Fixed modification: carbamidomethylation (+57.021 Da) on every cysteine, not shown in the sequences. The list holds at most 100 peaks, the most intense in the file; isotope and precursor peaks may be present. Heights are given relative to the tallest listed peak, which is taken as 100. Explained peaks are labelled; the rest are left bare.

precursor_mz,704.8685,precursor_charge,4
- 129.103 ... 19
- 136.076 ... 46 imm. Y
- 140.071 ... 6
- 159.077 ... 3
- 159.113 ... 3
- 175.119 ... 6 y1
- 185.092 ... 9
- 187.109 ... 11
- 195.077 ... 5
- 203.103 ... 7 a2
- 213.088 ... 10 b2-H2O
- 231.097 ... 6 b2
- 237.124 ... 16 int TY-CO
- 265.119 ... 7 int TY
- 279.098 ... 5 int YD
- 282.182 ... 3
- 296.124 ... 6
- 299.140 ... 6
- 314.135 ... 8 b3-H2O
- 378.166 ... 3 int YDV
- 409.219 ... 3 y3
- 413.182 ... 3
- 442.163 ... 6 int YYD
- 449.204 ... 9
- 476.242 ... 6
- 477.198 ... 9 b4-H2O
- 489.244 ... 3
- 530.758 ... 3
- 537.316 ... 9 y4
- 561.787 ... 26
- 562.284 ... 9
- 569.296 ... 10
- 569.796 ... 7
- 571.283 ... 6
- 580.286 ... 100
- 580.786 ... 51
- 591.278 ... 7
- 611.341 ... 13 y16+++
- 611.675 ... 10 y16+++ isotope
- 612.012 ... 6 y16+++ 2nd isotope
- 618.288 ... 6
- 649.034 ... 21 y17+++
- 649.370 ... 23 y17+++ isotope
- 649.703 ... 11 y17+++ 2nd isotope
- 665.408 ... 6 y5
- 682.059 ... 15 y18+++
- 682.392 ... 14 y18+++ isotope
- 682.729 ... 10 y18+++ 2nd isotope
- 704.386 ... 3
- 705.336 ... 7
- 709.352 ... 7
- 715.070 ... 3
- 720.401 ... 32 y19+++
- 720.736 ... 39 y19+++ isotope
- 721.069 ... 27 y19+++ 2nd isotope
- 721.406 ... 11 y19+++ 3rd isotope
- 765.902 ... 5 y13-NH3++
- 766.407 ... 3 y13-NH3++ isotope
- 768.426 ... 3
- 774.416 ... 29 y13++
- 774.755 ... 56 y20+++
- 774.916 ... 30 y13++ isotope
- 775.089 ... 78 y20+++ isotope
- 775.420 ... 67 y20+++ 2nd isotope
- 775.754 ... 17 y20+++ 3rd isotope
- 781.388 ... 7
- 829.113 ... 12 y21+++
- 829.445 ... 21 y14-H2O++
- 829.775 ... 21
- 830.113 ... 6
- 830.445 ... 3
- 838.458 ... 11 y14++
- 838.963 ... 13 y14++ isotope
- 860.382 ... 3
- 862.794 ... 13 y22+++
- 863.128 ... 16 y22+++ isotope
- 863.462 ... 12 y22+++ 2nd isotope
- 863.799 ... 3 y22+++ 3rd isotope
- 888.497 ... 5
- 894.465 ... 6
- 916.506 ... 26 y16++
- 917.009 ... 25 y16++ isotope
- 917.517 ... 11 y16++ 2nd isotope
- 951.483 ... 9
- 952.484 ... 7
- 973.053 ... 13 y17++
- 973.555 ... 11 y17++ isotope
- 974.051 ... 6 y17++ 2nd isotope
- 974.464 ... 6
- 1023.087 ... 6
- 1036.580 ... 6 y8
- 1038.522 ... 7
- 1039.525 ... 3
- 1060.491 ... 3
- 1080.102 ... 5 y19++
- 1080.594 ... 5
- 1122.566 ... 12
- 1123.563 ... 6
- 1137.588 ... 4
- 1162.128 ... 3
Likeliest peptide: ETTYYDVLGVKPNATQEELKKAYR [very high, 99%]
Elemental formula: C126H198N32O41
Calculated mass: 2815.4392 Da
Precursor mass error: +2.0 ppm
Share of listed intensity explained: 65%
Order taken from the database: E1-T2, G9-V10, P12-Q16, E17-L19, A22-Y23

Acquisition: The sample under study is from Homo sapiens. The peptides come from proteins digested with trypsin. Peptides were fragmented with HCD.